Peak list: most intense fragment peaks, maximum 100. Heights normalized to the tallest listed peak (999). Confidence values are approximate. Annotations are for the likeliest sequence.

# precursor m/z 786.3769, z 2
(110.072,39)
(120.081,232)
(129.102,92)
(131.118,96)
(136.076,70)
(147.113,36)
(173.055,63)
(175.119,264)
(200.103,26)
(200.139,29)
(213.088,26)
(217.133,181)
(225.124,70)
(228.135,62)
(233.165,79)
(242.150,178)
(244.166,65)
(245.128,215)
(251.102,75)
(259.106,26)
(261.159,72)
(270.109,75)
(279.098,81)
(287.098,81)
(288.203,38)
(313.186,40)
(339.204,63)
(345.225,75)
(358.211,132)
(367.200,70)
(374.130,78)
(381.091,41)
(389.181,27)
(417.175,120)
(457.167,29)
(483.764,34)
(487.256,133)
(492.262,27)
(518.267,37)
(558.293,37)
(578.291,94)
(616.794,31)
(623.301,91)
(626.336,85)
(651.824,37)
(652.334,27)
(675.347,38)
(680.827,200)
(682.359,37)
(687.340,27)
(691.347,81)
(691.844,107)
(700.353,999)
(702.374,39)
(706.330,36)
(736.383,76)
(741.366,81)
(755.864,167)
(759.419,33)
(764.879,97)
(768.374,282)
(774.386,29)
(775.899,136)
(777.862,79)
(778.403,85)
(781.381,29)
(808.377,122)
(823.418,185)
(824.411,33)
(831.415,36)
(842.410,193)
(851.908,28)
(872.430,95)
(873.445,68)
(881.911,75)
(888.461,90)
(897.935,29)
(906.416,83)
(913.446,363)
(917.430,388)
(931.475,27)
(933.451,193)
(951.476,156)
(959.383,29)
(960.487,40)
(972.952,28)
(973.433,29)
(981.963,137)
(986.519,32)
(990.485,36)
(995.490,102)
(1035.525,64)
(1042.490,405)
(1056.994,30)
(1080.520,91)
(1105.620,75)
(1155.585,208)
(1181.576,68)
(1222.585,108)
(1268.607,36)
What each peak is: 110.072 (immonium H) | 120.081 (immonium F) | 173.055 (b1) | 175.119 (y1) | 270.109 (b2) | 288.203 (y2) | 358.211 (internal PFL) | 389.181 (a3) | 417.175 (b3) | 487.256 (internal PFLE) | 558.293 (internal PFLEA) | 578.291 (y10++) | 626.336 (y5) | 651.824 (y11++) | 691.347 (y12-H2O++) | 691.844 (y12-NH3++) | 700.353 (y12++) | 741.366 (y6) | 777.862 (p-NH3++) | 842.410 (y7) | 913.446 (y8) | 1042.490 (y9)
Candidates:
  (carb)-EPFLEATDNSHLR 99%
PTMs: carbamylation on the N-terminus; Theoretical neutral mass: 1570.7376 Da; Precursor error: +1.1 ppm; Cleavages seen: 10 of 12; Protein match: Squalene monooxygenase (SQLE, Q14534); Species: Homo sapiens; Precursor neutral mass: 1570.739 Da

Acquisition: The biological material was derived from Homo sapiens. Recorded for this sample: strain: U2OS; treatment: untreated; time: 0 h; extract: His10-SUMO-2 conjugate purification (denaturing). The proteins underwent trypsin digestion. The data were collected using HCD fragmentation.